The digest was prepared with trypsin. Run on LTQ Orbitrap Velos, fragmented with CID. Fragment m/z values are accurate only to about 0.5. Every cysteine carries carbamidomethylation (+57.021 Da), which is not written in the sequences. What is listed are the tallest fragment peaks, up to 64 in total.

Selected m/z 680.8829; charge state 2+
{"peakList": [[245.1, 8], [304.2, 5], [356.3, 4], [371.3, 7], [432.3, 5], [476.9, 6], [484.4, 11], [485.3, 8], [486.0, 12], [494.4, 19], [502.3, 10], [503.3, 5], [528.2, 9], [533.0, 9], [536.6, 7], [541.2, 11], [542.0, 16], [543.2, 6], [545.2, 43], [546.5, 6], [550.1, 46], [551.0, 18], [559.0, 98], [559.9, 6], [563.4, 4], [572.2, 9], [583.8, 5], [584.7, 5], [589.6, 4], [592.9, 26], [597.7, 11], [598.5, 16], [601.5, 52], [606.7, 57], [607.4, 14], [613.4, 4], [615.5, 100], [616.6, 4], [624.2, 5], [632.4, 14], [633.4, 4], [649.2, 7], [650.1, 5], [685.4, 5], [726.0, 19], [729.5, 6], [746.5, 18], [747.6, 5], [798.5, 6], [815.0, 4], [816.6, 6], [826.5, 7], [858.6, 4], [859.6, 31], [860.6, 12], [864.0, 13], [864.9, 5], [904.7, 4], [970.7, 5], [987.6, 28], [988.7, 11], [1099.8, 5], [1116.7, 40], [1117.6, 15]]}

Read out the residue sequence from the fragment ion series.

Precursor record: m/z 680.8829 | charge 2+ | neutral mass 1359.751 Da.

Series: y; read from: C-terminus; start: water plus a proton (19.018):
y 502.3: +483.3 = residues left unassigned
y 615.5: +113.2 = L/I
y 816.6: +201.1 = maybe N + S; order not shown
Taking the last y ion from MH+ leaves 544.2 = residues left unassigned

Reading from the N-terminal end, the b series starts at a proton (1.007):
b2 304.2: +303.2 = maybe F + R, or M(+15.99) + R; order not shown
b3 432.3: +128.1 = K/Q
b5 632.4: +200.1 = maybe A + E, or L/I + S, or T + V; order not shown
b6 746.5: +114.1 = N
b7 859.6: +113.1 = L/I
b8 987.6: +128.0 = K/Q
b9 1116.7: +129.1 = E
The last b ion falls 226.0 short of MH+ minus water, which corresponds to maybe E + P, or L/I + L/I; order not shown

Given the precursor mass, the b ion at 432.3 and the y ion at 816.6 break bonds that are 112.9 apart: L/I
Given the precursor mass, the b ion at 632.4 and the y ion at 816.6 break bonds that are 87.2 apart: S

Sequence with mass gaps: (303.2 Da)(K/Q)LSNL(K/Q)E(226.0 Da). Mass does not tell L from I, so L stands for either.

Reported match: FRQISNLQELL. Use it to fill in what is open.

Gap 303.2 -> FR (303.170)
Gap 226.0 -> LL (226.168)
The peptide's calculated mass is 1359.751 Da.

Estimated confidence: 0.99
Fragment assignments: 304.2 b2 | 356.3 y3-H2O | 432.3 b3 | 484.4 y4-H2O | 494.4 b8^2+ | 502.3 y4 | 559.0 b9^2+ | 598.5 y5-NH3 or y10-H2O^2+ | 607.4 y10^2+ | 615.5 y5 | 616.6 y5 iso1 | 632.4 b5 | 633.4 b5 iso1 | 746.5 b6 | 747.6 b6 iso1 | 798.5 y7-H2O | 816.6 y7 | 859.6 b7 | 860.6 b7 iso1 | 970.7 b8-NH3 | 987.6 b8 | 988.7 b8 iso1 | 1099.8 b9-NH3 | 1116.7 b9 | 1117.6 b9 iso1